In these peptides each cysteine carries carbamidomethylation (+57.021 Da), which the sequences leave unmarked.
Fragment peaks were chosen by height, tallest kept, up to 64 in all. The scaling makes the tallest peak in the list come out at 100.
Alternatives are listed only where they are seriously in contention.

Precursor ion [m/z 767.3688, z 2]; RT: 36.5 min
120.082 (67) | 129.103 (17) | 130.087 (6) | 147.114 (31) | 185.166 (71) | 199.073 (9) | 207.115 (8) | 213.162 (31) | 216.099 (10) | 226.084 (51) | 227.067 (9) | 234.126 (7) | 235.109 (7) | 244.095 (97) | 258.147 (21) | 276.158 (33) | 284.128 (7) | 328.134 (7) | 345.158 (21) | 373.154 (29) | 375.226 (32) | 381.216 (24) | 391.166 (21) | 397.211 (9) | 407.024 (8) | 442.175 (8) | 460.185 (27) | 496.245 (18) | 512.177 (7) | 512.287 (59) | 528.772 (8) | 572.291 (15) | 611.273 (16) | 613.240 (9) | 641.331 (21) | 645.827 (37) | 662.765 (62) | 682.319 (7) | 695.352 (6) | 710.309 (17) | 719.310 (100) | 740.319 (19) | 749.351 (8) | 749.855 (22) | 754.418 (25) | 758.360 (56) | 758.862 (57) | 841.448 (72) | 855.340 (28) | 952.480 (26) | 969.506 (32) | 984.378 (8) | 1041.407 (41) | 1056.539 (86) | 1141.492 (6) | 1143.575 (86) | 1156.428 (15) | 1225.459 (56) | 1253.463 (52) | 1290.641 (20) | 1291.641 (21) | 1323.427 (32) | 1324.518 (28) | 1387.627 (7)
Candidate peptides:
#1 Q[Deamidated]NFSSQSLEHVEK - favoured, 75%
#2 QN[Deamidated]FSSQSLEHVEK - outside chance, 25%
From protein: DNA excision repair protein ERCC-6-like (ERCC6L, Q2NKX8)
Location: 965-977
Labelled peaks (best match):
120.082 (67) <immonium F> | 129.103 (17) <y1-H2O> | 130.087 (6) <y1-NH3> | 147.114 (31) <y1> | 185.166 (71) <none> | 199.073 (9) <none> | 207.115 (8) <int FS-CO> | 213.162 (31) <none> | 216.099 (10) <a2> | 226.084 (51) <b2-H2O> | 227.067 (9) <b2-NH3> | 234.126 (7) <none> | 235.109 (7) <int FS> | 244.095 (97) <b2> | 258.147 (21) <y2-H2O> | 276.158 (33) <y2> | 284.128 (7) <none> | 328.134 (7) <none> | 345.158 (21) <none> | 373.154 (29) <b3-H2O> | 375.226 (32) <y3> | 381.216 (24) <none> | 391.166 (21) <b3> | 397.211 (9) <none> | 407.024 (8) <none> | 442.175 (8) <none> | 460.185 (27) <b4-H2O> | 496.245 (18) <none> | 512.177 (7) <none> | 512.287 (59) <y4> | 528.772 (8) <y9(2+)> | 572.291 (15) <y10(2+)> | 611.273 (16) <none> | 613.240 (9) <none> | 641.331 (21) <y5> | 645.827 (37) <y11(2+)> | 662.765 (62) <none> | 682.319 (7) <none> | 695.352 (6) <none> | 710.309 (17) <none> | 719.310 (100) <none> | 740.319 (19) <none> | 749.351 (8) <none> | 749.855 (22) <none> | 754.418 (25) <y6> | 758.360 (56) <precursor-H2O(2+)> | 758.862 (57) <precursor-NH3(2+)> | 841.448 (72) <y7> | 855.340 (28) <none> | 952.480 (26) <y8-NH3> | 969.506 (32) <y8> | 984.378 (8) <none> | 1041.407 (41) <none> | 1056.539 (86) <y9> | 1141.492 (6) <b10-H2O> | 1143.575 (86) <y10> | 1156.428 (15) <none> | 1225.459 (56) <none> | 1253.463 (52) <none> | 1290.641 (20) <y11> | 1291.641 (21) <y11 isotope> | 1323.427 (32) <none> | 1324.518 (28) <none> | 1387.627 (7) <b12>

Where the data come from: The biological material was derived from Homo sapiens. Enzyme: trypsin. Fragmented using HCD.